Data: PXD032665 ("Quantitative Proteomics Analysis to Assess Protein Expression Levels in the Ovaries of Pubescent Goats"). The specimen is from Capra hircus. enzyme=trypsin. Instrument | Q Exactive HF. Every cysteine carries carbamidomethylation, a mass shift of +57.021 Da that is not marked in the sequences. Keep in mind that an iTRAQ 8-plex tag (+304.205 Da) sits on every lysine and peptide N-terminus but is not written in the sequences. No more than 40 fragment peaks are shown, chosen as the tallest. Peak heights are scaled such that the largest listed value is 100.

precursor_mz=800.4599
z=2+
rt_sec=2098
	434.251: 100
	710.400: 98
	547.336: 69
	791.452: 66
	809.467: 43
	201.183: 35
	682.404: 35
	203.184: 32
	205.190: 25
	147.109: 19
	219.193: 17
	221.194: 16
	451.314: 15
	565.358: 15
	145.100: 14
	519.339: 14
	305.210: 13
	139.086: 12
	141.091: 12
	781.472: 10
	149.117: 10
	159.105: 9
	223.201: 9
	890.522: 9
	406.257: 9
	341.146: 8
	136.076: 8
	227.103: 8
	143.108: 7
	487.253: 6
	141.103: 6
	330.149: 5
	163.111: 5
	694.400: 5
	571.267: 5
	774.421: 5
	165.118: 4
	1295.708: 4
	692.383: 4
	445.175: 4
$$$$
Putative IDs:
#1 ELYVPENK (0.99)
Modifications: only the fixed ones
Mass error: -4.8 ppm
Intensity explained: 67%
Bonds covered: 7 of 7
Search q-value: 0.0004
Neutral mass: 1598.905 Da
Explained peaks: 434.251 is b1, 710.400 is b3, 547.336 is b2, 791.452 is y4, 809.467 is b4, 682.404 is a3, 451.314 is y1, 565.358 is y2, 519.339 is a2, 305.210 is cleaved tag, 781.472 is a4, 890.522 is y5, 406.257 is a1, 341.146 is int PEN, 136.076 is imm. Y, 227.103 is int PE, 694.400 is y3, 774.421 is y4-NH3, 692.383 is b3-H2O